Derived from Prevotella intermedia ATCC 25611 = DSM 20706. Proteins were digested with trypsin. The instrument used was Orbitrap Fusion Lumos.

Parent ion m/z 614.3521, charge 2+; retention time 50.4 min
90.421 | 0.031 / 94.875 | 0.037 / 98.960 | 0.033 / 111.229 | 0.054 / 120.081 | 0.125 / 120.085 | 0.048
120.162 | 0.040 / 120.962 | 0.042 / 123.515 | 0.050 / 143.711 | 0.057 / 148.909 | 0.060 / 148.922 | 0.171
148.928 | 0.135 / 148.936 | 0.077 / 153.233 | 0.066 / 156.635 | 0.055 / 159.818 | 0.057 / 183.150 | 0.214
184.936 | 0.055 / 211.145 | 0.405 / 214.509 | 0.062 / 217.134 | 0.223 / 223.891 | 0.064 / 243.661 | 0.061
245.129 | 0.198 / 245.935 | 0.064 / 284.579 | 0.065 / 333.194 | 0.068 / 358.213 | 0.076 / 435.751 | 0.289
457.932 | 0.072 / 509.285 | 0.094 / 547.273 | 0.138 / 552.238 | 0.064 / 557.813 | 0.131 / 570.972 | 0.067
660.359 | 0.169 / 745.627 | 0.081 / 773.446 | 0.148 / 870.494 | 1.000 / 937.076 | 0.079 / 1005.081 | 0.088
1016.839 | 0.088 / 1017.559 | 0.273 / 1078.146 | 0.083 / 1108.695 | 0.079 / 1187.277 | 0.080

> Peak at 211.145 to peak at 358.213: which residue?
Delta = 147.068; match: phenylalanine (F) (residue mass 147.068).

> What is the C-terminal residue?
K, lysine.

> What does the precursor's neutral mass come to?
Result 1226.690 Da; calc: (m/z − 1.00728) × 2.

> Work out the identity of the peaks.
120.081  Imm-F
183.150  a2
211.145  b2
217.134  int. PF-CO
245.129  int. PF
358.213  b3
435.751  y8^2+
509.285  y9^2+
547.273  y5
557.813  y10^2+
660.359  y6
773.446  y7
870.494  y8
1017.559  y9

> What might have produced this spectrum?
{"LPFPLIADVDK": "99%"}

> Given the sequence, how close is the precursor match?
Using the theoretical m/z of 614.3528, one obtains an error of -1.2 ppm.

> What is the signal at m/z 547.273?
Ion y5 is the peak at m/z 547.273: the last 5 residues (ADVDK), charge 1+.

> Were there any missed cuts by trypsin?
No.

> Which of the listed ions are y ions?
y5, y6, y7, y8, y9 and y10.